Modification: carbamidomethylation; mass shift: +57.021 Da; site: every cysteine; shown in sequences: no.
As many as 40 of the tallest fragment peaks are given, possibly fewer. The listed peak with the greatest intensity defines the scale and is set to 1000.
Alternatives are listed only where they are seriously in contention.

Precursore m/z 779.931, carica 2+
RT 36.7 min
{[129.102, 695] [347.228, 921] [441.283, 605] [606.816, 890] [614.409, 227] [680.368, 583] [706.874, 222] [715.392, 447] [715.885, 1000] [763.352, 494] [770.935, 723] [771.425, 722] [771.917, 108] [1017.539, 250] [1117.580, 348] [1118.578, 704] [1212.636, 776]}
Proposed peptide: KAAGLTSGSARPN[Deamidated]TVK (prob. 90%)
Modified residues: deamidation on N13
Formula: C65H115N21O23
Protein: Large ribosomal subunit protein uL11 (rplK, Q88QP5)
Residues: 82-97
Taxon: Pseudomonas putida
Peak annotations: 347.23 y3+, 1017.54 y10+, 1118.58 y11+, 680.37 y14++, 715.89 y15++, 441.28 b5+, 1212.64 b13+, 606.82 b13++, 706.87 b15++, 129.10 y1-H2O+, 770.94 p-H2O++, 771.43 p-NH3++

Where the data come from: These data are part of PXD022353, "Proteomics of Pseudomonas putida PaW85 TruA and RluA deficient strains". Species of origin: Pseudomonas putida KT2440. Experimental condition: strain: PaW85 (KT2440 isogenic); material: whole cells; genotype: wild type; medium: M9 glucose + casamino acids; time: mid-log phase. Proteins were proteolysed with trypsin. Measured on LTQ Orbitrap XL.